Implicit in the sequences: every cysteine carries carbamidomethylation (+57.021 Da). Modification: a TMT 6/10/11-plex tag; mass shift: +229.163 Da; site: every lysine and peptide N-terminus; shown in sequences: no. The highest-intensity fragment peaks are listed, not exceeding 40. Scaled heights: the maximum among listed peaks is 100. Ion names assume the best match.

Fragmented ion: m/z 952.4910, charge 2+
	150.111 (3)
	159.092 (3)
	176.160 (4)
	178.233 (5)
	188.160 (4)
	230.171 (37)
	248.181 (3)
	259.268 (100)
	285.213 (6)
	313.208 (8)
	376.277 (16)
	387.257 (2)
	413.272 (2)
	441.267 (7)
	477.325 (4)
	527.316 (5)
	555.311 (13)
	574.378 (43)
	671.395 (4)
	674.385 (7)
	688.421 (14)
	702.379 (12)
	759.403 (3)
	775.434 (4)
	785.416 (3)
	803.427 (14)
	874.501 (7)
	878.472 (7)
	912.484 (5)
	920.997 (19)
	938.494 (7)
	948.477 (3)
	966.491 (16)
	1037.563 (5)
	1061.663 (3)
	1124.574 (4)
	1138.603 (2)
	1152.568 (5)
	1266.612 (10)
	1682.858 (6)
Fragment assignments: 159.092 (imm(W)); 230.171 (whole tag); 376.277 (y1); 441.267 (b2-64); 477.325 (y2); 555.311 (b3-64); 574.378 (y3); 671.395 (y4-17); 688.421 (y4); 702.379 (b4-64); 803.427 (b5-64); 874.501 (y5); 966.491 (b6-64); 1037.563 (y6); 1138.603 (y7); 1152.568 (b7-64); 1266.612 (b8-64)
Peptide call: M(ox)QNFTYWNPTK
Probability: 0.99
Other possibilities: none
Modifications: oxidation on M1; Theoretical neutral mass: 1902.9704 Da; Precursor error: -1.6 ppm; Intensity explained: 50%; Backbone bonds with an ion: 7 of 10

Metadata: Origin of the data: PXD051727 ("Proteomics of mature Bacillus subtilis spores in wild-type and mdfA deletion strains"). Species sampled: Bacillus subtilis PY79. Sample details: strain: PY79; material: mature spores; extract: high pH reversed-phase peptide fraction; fraction: 7. The enzyme used for digestion was trypsin. Spectrometer: Orbitrap Fusion.